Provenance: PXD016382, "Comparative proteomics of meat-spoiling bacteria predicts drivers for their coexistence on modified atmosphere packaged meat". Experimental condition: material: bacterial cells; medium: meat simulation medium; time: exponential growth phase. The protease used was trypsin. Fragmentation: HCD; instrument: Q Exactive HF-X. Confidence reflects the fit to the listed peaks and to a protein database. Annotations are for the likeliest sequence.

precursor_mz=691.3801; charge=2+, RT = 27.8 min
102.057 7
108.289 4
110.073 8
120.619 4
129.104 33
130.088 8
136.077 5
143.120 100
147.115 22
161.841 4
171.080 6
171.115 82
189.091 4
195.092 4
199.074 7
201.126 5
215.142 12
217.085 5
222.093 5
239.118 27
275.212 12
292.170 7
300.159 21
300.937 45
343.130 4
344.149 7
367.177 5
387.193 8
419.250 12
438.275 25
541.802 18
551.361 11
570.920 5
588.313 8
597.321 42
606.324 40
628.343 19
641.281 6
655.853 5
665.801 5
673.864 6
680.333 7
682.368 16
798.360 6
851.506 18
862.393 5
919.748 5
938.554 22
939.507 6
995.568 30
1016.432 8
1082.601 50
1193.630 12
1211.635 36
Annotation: y1 147.115; y2 275.212; y3 438.275; y4 551.361; y8 851.506; y9 938.554; y10 995.568; y11 1082.601; y11^2 541.802; y12 1211.635; y12^2 606.324; y13^2 655.853; b2 171.115; b3 300.159; b4 387.193; y1-18 129.104; y1-17 130.088; y12-18 1193.630; y12-18^2 597.321; a2 143.120; p-18^2 682.368; int ES-28 189.091; int ES-18 199.074; int ES 217.085; int YK 292.170; Imm-E 102.057; Imm-Y 136.077
Interpretation: AVESGSGSGVIYKK
How sure: firm, 99%
Next best: none
PTMs: none
Chemical formula: C60H100N16O21
Theoretical neutral mass: 1380.7249 Da
Bond coverage: 10 of 13
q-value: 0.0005
Neutral mass: 1380.746 Da